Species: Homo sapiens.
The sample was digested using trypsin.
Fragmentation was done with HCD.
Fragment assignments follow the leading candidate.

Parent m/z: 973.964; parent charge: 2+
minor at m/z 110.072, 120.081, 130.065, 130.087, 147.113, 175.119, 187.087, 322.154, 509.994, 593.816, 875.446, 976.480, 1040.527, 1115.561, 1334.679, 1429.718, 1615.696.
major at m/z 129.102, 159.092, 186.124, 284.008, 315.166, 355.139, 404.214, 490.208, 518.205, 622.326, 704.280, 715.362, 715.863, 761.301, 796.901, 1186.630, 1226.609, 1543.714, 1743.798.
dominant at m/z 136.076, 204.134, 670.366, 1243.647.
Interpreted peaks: 147.113 (y1) | 204.134 (y2) | 404.214 (y4) | 875.446 (y7) | 976.480 (y8) | 1186.630 (y10) | 593.816 (y10 2+) | 1243.647 (y11) | 622.326 (y11 2+) | 1429.718 (y12) | 715.362 (y12 2+) | 796.901 (y13 2+) | 355.139 (b3) | 518.205 (b4) | 704.280 (b5) | 761.301 (b6) | 1543.714 (b12) | 1743.798 (b14) | 129.102 (y1-H2O) | 130.087 (y1-NH3) | 186.124 (y2-H2O) | 315.166 (y3-H2O) | 1226.609 (y11-NH3) | 490.208 (a4) | 136.076 (immonium Y) | 159.092 (immonium W) | 715.863 (y12 2+ 13C)
Interpretation: [Gln->pyro-Glu]-QGWYWGPITRWEAEGK (0.99)
Monoisotopic mass: 1945.9111 Da
Matched intensity: 82%
Source protein: Suppressor of cytokine signaling 6 (SOCS6, O14544)
Observed mass: 1945.913 Da
Residues the ladder does not order: Q1-W3, P7-I8, R10-E12, A13-E14